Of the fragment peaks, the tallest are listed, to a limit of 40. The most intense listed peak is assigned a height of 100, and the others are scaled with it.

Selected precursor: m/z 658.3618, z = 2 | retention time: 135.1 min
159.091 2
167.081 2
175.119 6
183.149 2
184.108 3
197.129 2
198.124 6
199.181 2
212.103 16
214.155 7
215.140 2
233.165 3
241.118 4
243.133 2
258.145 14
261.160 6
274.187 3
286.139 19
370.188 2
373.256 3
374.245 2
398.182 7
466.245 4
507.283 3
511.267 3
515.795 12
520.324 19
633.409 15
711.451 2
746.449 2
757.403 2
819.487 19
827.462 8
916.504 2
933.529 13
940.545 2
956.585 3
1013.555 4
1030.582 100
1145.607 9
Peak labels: 175.119 (y1 +R), 274.187 (y2 +V), 373.256 (y3 +V), 520.324 (y4 +F), 633.409 (y5 +I), 819.487 (y6 +W), 933.529 (y7 +N), 1030.582 (y8 +P), 515.795 (y8^2), 1145.607 (y9 +D), 286.139 (b2 +[Carbamidomethyl]-LD), 916.504 (y7-17), 1013.555 (y8-17), 507.283 (y8-17^2), 258.145 (a2), 184.108 (int(PN-28)), 212.103 (int(PN)), 233.165 (int(IF-28)), 261.160 (int(IF)), 398.182 (int(PNW)), 511.267 (int(PNWI)), 757.403 (int(PNWIFV)), 159.091 (immonium W)
Likeliest peptide: [Carbamidomethyl]-LDPNWIFVVR (85%); something unlisted (15%)
Modifications: carbamidomethylation on the N-terminus; Share of listed intensity explained: 84%; Measured neutral mass: 1314.709 Da

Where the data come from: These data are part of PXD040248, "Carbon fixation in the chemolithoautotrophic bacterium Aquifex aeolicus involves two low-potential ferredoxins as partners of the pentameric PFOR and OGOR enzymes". Organism: Aquifex aeolicus. Sample details: strain: VF5; material: cells; medium: SME mineral medium with H2/CO2 and thiosulfate; time: late exponential phase; extract: soluble fraction. The protease used was trypsin. Tandem mass spectra were obtained on Q Exactive by means of HCD fragmentation.